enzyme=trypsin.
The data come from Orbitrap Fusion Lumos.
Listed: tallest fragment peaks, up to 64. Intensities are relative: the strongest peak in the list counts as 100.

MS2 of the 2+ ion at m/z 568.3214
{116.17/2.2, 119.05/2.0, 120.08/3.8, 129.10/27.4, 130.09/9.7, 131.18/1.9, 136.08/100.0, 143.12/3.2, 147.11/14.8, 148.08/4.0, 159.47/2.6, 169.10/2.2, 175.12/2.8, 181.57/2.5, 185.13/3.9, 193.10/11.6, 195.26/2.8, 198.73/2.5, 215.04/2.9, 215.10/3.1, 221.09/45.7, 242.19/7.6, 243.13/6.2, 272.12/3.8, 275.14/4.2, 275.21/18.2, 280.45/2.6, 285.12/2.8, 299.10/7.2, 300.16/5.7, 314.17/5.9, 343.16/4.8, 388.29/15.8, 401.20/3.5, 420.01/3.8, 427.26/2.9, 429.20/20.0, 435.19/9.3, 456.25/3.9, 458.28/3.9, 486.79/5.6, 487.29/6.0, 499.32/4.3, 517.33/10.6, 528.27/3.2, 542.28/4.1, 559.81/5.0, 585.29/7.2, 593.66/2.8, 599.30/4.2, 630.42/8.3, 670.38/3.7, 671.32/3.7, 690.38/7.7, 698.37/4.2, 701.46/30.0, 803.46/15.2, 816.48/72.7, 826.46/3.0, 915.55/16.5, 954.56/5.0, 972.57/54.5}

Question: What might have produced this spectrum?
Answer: YGVDALEIKK, 0.99

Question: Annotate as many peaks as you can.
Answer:
129.10 → y1-H2O+
130.09 → y1-NH3+
136.08 → Imm-Y
147.11 → y1+
185.13 → int(AL)
193.10 → a2+
215.10 → int(VD)
221.09 → b2+
242.19 → int(IK)
243.13 → int(LE)
272.12 → int(GVD)
275.21 → y2+
300.16 → int(DAL)
314.17 → int(ALE)
343.16 → int(GVDA)
388.29 → y3+
427.26 → int(ALEI)
429.20 → int(DALE)
435.19 → b4+
458.28 → y8++
486.79 → y9++
487.29 → y9++ iso1
499.32 → y4-H2O+
517.33 → y4+
559.81 → precursor-NH3++
630.42 → y5+
701.46 → y6+
816.48 → y7+
915.55 → y8+
954.56 → y9-H2O+
972.57 → y9+

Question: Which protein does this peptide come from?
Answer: Uncharacterized protein (Fjoh_0609, A5FMC3), residues 94 to 103.

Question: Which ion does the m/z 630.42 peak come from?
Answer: m/z 630.42 is assigned as y5+, that is, the last 5 residues (LEIKK), charge 1+.

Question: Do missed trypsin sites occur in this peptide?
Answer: Yes: after K9 (1 in all).